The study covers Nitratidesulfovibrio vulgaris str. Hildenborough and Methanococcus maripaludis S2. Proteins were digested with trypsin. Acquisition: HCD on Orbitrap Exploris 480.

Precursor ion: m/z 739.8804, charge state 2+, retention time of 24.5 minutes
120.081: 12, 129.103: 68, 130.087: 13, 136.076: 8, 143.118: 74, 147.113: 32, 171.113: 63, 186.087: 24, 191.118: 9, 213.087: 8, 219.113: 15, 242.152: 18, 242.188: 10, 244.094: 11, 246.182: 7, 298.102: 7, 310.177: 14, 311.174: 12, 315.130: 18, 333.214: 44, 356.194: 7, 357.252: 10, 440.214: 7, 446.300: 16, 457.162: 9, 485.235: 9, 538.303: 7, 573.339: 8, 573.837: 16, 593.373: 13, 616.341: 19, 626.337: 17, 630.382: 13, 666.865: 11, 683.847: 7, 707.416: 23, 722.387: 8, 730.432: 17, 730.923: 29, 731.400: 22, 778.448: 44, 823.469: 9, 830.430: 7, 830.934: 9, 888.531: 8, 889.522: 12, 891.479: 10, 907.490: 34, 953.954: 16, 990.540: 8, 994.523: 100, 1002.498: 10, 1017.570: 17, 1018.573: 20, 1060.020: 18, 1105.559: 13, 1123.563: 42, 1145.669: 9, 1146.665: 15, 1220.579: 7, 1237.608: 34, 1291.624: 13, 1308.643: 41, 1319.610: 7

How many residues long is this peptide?
The peptide has 14 residues.

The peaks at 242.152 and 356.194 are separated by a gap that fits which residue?
The interval measures 114.042 and matches asparagine (N), residue mass 114.043.

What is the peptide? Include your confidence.
AVANESEANFISVK, 99%

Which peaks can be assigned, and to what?
y9 994.523; a2 143.118; y1-H2O 129.103; b2 171.113; y3 333.214; y7 778.448; y10 1123.563; y12 1308.643; y8 907.490; y11 1237.608; y1 147.113; internal AN 186.087; y6 707.416; internal ANE 315.130; b3 242.152; y4 446.300; y10-H2O 1105.559; y1-NH3 130.087; y12-NH3 1291.624; y5 593.373; Imm-F 120.081; internal NE 244.094; b5 485.235; y11-NH3 1220.579; b4 356.194; y2 246.182

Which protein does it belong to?
CDC48 cell division cycle protein family member (MMP0176, Q6M0U2, Methanococcus maripaludis), residues 560 to 573.

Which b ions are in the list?
b2, b3, b4 and b5.